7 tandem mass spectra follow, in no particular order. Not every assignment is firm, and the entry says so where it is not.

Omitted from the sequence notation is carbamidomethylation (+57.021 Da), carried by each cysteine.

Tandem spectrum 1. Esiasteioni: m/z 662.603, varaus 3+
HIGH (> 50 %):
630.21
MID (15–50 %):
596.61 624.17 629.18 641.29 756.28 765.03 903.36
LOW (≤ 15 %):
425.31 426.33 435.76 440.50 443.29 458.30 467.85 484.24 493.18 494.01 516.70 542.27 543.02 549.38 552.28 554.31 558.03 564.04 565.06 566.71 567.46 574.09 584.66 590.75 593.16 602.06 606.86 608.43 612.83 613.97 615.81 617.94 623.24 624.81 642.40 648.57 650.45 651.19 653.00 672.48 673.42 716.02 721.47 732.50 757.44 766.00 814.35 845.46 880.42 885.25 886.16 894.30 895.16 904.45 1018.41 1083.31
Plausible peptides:
- TPCVSKS(+79.97)QDFDSEYSR (confidence 90%)
- TPCVS(+79.97)KSQDFDSEYSR (confidence 10%)
Formula: C79H121N22O34PS; Explained intensity: 72%; Cleavages seen: 9 of 15; Order taken from the database: P2-V4, S5-K6, S7-Q8, Y14-R16
Explained peaks (first sequence):
| m/z | ion |
|---|---|
| 630.21 | precursor-H3PO4+++ |
| 641.29 | y5+ |
| 624.17 | b11-H3PO4++ or y5-NH3+ |
| 756.28 | y6+ |
| 629.18 | y15+++ |
| 596.61 | y14+++ or y15-H3PO4+++ |
| 903.36 | y7+ |
| 765.03 | y12++ |
| 566.71 | b10-H3PO4++ |
| 425.31 | y3+ |
| 542.27 | b9++ |
| 845.46 | y14-H3PO4++ |
| 757.44 | y6+ M+1 |
| 554.31 | y4+ |
| 458.30 | b4+ |
| 608.43 | y10-H3PO4++ |
| 673.42 | b6+ |
| 615.81 | b10++ |
| 493.18 | b9-H3PO4++ |
| 904.45 | y7+ M+1 |
| 642.40 | y5+ M+1 |
| 732.50 | b13-H3PO4++ |
| 1018.41 | y8+ |
| 672.48 | y11-H3PO4++ |
| 435.76 | b8-H3PO4++ |
| 426.33 | y3+ M+1 |

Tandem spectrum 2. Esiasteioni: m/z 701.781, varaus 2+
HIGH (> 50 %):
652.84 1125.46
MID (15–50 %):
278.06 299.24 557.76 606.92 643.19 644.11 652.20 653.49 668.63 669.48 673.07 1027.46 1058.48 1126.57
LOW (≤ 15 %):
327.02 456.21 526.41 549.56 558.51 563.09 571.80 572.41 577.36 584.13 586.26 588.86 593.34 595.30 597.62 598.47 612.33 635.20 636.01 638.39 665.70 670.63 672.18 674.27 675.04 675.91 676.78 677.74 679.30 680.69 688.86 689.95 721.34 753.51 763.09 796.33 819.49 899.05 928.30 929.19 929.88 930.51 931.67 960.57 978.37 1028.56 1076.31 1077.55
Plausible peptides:
- YYEQKS(+79.97)FVSGD (confidence 99%)
Formula: C60H84N13O24P; Explained intensity: 48%; Cleavages seen: 5 of 10; Order taken from the database: K5-V8, G10-D11
Explained peaks:
| m/z | ion |
|---|---|
| 652.84 | precursor-H3PO4++ |
| 1125.46 | b8+ |
| 278.06 | y3+ |
| 557.76 | b9-H3PO4++ |
| 1126.57 | b8+ M+1 |
| 606.92 | b9++ |
| 1027.46 | b8-H3PO4+ |
| 1058.48 | y9-H2O+ |
| 299.24 | a2+ |
| 593.34 | y6-H3PO4+ |
| 327.02 | b2+ |
| 819.49 | y7+ |
| 584.13 | b4+ |
| 928.30 | b7-H3PO4+ |
| 1076.31 | y9+ |
| 586.26 | b10-H3PO4++ |
| 978.37 | y9-H3PO4+ |
| 1028.56 | b8-H3PO4+ M+1 |
| 456.21 | b3+ |
| 721.34 | y7-H3PO4+ |

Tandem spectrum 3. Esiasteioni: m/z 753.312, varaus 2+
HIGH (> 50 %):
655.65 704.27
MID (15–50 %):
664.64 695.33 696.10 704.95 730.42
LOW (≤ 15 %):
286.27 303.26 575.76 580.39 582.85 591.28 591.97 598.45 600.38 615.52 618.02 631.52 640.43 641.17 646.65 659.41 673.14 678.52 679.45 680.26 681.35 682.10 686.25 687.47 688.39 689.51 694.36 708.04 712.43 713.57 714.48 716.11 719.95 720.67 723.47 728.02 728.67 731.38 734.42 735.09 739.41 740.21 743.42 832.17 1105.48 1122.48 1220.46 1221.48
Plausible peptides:
- RES(+79.97)RS(+79.97)PPPYEK (confidence 65%)
- RESRS(+79.97)PPPY(+79.97)EK (confidence 20%)
- RES(+79.97)RSPPPY(+79.97)EK (confidence 5%)
Explained peaks (first sequence):
| m/z | ion |
|---|---|
| 704.27 | precursor-H3PO4++ |
| 730.42 | y6+ |
| 678.52 | b5-H3PO4+ |
| 712.43 | y6-H2O+ |
| 631.52 | b10-H3PO4++ |
| 286.27 | b2+ |
| 731.38 | y6+ M+1 |
| 1220.46 | y9+ |
| 591.28 | b4-H2O+ |
| 679.45 | b5-H3PO4+ M+1 |
| 1221.48 | y9+ M+1 |
| 1122.48 | y9-H3PO4+ |

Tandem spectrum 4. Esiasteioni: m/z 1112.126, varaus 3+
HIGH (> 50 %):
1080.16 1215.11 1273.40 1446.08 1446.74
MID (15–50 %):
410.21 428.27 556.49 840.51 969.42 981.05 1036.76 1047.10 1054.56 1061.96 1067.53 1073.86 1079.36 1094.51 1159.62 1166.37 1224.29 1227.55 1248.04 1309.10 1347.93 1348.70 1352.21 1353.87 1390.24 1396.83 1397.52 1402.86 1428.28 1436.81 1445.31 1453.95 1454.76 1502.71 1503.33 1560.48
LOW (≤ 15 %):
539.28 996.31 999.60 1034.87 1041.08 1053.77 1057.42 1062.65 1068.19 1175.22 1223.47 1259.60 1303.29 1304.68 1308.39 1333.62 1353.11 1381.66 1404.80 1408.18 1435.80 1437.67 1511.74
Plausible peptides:
- TNDLSTSAVQLDEFHS(+79.97)S(+79.97)DEEEGNLQPSPK (confidence 98%)
Formula: C132H206N36O61P2; Explained intensity: 42%; Cleavages seen: 15 of 28; Order taken from the database: T1-N2, D3-L4, L11-E13, F14-D18, G22-N23, P26-K29
Explained peaks:
| m/z | ion |
|---|---|
| 1273.40 | y21++ |
| 1446.08 | y25++ |
| 1079.36 | precursor-H3PO4+++ |
| 1402.86 | y24++ |
| 1352.21 | y23++ |
| 840.51 | y8+ |
| 1159.62 | y19++ |
| 428.27 | y4+ |
| 1224.29 | y21-H3PO4++ |
| 1390.24 | b24++ |
| 1353.87 | y24-H3PO4++ |
| 1248.04 | b21++ |
| 1054.56 | b18++ |
| 1560.48 | y27++ |
| 969.42 | y9+ |
| 981.05 | y16++ |
| 410.21 | y4-H2O+ |
| 1502.71 | b26++ or y26++ |
| 556.49 | y5+ |
| 539.28 | y5-NH3+ |
| 1259.60 | y22-H3PO4++ |
| 1303.29 | y23-H3PO4++ |
| 1223.47 | y20++ |
| 1308.39 | y22++ |
| 1333.62 | b23++ |

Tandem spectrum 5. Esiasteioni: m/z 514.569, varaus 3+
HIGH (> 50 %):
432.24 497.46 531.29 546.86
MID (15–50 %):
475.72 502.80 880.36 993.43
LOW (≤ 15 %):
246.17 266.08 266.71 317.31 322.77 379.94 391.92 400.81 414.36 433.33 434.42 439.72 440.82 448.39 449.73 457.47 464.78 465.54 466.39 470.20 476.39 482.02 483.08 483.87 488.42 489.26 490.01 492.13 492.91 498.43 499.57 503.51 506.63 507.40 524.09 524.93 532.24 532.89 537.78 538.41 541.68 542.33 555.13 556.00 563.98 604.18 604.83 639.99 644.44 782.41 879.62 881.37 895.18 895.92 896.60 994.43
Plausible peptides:
- EGT(+79.97)KGSSGNLVDAAR (confidence 35%)
- EGTKGS(+79.97)SGNLVDAAR (confidence 30%)
- EGTKGSS(+79.97)GNLVDAAR (confidence 30%)
Explained peaks (first sequence):
| m/z | ion |
|---|---|
| 432.24 | y4+ |
| 497.46 | b10-H2O++ |
| 546.86 | b11-H2O++ |
| 531.29 | y5+ |
| 993.43 | b10-H2O+ |
| 880.36 | b9-H2O+ |
| 433.33 | y4+ M+1 |
| 457.47 | b10-H3PO4++ |
| 532.24 | y5+ M+1 |
| 482.02 | precursor-H3PO4+++ |
| 506.63 | b10++ or b11-H3PO4++ |
| 317.31 | y3+ |
| 524.09 | y11++ |
| 556.00 | b11++ |
| 644.44 | y6+ |
| 322.77 | y6++ |
| 449.73 | b9++ |

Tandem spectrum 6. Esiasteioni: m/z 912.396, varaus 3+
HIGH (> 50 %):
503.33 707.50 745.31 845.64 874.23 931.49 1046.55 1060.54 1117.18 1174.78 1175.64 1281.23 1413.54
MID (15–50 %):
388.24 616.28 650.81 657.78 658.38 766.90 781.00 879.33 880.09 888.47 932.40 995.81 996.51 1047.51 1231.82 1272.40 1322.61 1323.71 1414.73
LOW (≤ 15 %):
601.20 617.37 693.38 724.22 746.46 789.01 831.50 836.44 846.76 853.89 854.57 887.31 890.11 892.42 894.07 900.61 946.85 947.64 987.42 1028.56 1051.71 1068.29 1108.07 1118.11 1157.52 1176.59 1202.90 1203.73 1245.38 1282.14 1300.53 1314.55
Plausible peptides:
- IPEPS(+79.97)VHSEEEVFEDGEEIDGGVR (confidence 60%)
- IPEPSVHS(+79.97)EEEVFEDGEEIDGGVR (confidence 40%)
Explained peaks (first sequence):
| m/z | ion |
|---|---|
| 1117.18 | b19++ |
| 1174.78 | b20++ |
| 1281.23 | b23++ |
| 1046.55 | y10+ |
| 1060.54 | b18++ |
| 874.23 | y8+ |
| 845.64 | b14++ |
| 707.50 | b12++ |
| 931.49 | y9+ |
| 745.31 | y7+ |
| 503.33 | y5+ |
| 1413.54 | b12+ |
| 781.00 | b13++ |
| 616.28 | y6+ |
| 657.78 | b11++ |
| 995.81 | b17++ |
| 388.24 | y4+ |
| 1322.61 | y12+ |
| 1047.51 | y10+ M+1 |
| 880.09 | precursor-H3PO4+++ |
| 1323.71 | y12+ M+1 |
| 932.40 | y9+ M+1 |
| 1414.73 | b12+ M+1 |
| 1202.90 | b21++ |
| 1157.52 | y11-H2O+ or a10+ |
| 1314.55 | b11+ |
| 1108.07 | b19-H2O++ |
| 894.07 | b15-H2O++ |
| 853.89 | b15-H3PO4++ |
| 1051.71 | b18-H2O++ |
| 746.46 | y7+ M+1 |
| 1068.29 | b19-H3PO4++ |
| 831.50 | y15-H2O++ |
| 617.37 | y6+ M+1 |
| 836.44 | b14-H2O++ or y22-H2O+++ |
| 1028.56 | y10-H2O+ or a9+ |
| 946.85 | b17-H3PO4++ |

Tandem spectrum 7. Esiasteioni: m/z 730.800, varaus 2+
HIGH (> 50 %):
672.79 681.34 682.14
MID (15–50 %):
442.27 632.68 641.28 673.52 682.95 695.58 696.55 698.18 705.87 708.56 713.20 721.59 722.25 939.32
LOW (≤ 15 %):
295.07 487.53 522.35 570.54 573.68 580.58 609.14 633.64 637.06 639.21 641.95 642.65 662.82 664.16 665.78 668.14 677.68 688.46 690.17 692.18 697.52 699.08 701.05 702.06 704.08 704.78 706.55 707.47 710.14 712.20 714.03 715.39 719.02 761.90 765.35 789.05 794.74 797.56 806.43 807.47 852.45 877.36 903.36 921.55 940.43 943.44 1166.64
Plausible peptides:
- M(+15.99)M(+15.99)NLDQSS(+79.97)PVAR (confidence 98%)
Formula: C54H94N17O24PS2; Explained intensity: 25%; Cleavages seen: 6 of 11; Order taken from the database: N3-L4, P9-R12
Explained peaks:
| m/z | ion |
|---|---|
| 682.14 | precursor-H3PO4++ |
| 721.59 | precursor-H2O++ |
| 442.27 | y4+ |
| 939.32 | y8+ |
| 522.35 | b4+ |
| 609.14 | y5+ or a5+ |
| 806.43 | y7-H2O+ |
| 637.06 | b5+ |
| 940.43 | y8+ M+1 |
| 1166.64 | y10+ |
| 765.35 | b6+ |
| 295.07 | b2+ |
| 852.45 | b7+ |

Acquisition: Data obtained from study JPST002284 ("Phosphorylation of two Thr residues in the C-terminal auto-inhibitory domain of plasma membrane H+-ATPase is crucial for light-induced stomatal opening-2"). The sample analysed here came from Arabidopsis thaliana. Cleaved with trypsin. The data come from LTQ Orbitrap. Expect fragment mass errors of up to 0.5 m/z.